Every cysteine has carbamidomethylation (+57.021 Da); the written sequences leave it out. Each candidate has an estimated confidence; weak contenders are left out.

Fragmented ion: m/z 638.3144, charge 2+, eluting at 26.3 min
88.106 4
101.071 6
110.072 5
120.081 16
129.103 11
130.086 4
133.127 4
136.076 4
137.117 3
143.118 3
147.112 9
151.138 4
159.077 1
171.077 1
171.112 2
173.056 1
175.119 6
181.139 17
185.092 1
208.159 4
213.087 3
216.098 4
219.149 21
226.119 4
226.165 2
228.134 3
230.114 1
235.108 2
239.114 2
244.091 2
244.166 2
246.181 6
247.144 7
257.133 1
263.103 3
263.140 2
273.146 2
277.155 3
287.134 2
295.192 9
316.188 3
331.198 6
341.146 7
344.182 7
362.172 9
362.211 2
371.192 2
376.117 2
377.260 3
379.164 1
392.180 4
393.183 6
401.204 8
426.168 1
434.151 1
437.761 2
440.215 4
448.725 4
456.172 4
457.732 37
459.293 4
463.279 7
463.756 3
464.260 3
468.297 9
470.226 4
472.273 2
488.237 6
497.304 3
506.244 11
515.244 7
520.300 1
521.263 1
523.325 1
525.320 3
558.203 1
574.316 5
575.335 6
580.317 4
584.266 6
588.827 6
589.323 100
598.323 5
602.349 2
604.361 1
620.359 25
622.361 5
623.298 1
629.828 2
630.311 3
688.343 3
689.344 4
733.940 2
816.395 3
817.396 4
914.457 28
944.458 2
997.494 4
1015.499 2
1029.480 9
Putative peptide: VFDPQN(+0.98)DKPSK
Match confidence: near certain
Formula: C56H86N14O20 | Protein: Actin-related protein 2/3 complex subunit 3 (ARPC3, O15145) | Residues: 148-158 | Taxon: Homo sapiens | Order not fixed by the main ion series: V1-F2, P9-S10
Fragment ions:
mz,ion
147.11,y1
331.20,y3
459.29,y4
574.32,y5
689.34,y6
817.40,y7
914.46,y8
457.73,y8++
1029.48,y9
515.24,y9++
247.14,b2
362.17,b3
129.10,y1-H2O
130.09,y1-NH3
448.73,y8-H2O++
506.24,y9-H2O++
219.15,a2
341.15,int. DPQ
456.17,int. DPQN(+0.98)
584.27,int. PQN(+0.98)DK
101.07,immonium Q
120.08,immonium F

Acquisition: The analysed material came from Homo sapiens. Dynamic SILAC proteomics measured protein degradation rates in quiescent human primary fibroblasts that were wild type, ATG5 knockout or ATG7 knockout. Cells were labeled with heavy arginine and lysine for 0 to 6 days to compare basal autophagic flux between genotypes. Sample details: strain: HCA2-hTert; material: primary fibroblasts; genotype: ATG5 knockout; treatment: heavy SILAC labeling (13C6 Arg, 13C6 Lys); time: 4 days of labeling; medium: SILAC MEM with 15% dialyzed FBS; setting: confluent quiescent culture; fraction: 2. Proteins were cut into peptides with trypsin. Fragmentation technique: HCD.